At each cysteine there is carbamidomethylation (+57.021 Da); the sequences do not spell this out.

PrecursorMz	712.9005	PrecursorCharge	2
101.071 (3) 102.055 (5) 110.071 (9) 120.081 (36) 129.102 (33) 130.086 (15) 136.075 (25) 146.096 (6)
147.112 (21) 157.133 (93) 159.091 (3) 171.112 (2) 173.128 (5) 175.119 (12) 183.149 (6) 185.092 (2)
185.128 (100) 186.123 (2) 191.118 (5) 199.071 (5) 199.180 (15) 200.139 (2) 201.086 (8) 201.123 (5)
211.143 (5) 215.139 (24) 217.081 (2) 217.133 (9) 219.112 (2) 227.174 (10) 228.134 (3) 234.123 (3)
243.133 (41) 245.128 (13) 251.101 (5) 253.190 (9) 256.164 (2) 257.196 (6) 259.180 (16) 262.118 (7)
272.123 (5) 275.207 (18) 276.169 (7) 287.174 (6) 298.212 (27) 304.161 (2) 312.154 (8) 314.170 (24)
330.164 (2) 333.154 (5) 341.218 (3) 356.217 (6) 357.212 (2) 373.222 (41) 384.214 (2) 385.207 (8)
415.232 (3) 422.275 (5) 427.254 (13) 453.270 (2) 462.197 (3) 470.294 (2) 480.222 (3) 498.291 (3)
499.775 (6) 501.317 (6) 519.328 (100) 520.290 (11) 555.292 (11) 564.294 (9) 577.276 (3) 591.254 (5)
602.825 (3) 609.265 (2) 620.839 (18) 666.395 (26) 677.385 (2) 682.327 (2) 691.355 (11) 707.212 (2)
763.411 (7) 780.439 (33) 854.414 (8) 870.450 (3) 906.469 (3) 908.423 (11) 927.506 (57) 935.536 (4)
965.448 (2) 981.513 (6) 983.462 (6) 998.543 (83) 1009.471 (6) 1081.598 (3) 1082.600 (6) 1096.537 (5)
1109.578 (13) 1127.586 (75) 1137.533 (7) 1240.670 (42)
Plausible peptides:
#1 ALLEAFNFPFKK | 0.99
Modifications: none
Formula: C71H105N15O16
Calculated mass: 1423.7864 Da
Explained intensity: 81%
Precursor neutral mass: 1423.786 Da
Residues whose order the peaks leave open: none
What each peak is: {"y1": 147.112, "y2": 275.207, "y3": 422.275, "y4": 519.328, "y5": 666.395, "y6": 780.439, "y7": 927.506, "y8": 998.543, "y8^2": 499.775, "y9": 1127.586, "y9^2": 564.294, "y10": 1240.670, "y10^2": 620.839, "y11^2": 677.385, "b2": 185.128, "b3": 298.212, "b4": 427.254, "b5": 498.291, "b8": 906.469, "y1-H2O": 129.102, "y1-NH3": 130.086, "y2-H2O": 257.196, "y4-H2O": 501.317, "y6-NH3": 763.411, "y8-NH3": 981.513, "y9-H2O": 1109.578, "y9-H2O^2": 555.292, "a2": 157.133, "a5": 470.294, "internal-AF-CO": 191.118, "internal-LL-CO": 199.180, "internal-EA": 201.086, "internal-LE-CO": 215.139, "internal-FP-CO": 217.133, "internal-AF": 219.112, "internal-LL": 227.174, "internal-FN-CO": 234.123, "internal-LE": 243.133, "internal-FP": 245.128, "internal-FN": 262.118, "internal-FK": 276.169, "internal-LEA": 314.170, "internal-AFN": 333.154, "internal-LLE": 356.217, "internal-PFK": 373.222, "internal-EAFN": 462.197, "internal-AFNF": 480.222, "internal-FPFK": 520.290, "imm(E)": 102.055, "imm(F)": 120.081}

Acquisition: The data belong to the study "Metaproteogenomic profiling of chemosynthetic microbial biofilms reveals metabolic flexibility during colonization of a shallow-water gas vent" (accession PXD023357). Proteins were digested with trypsin.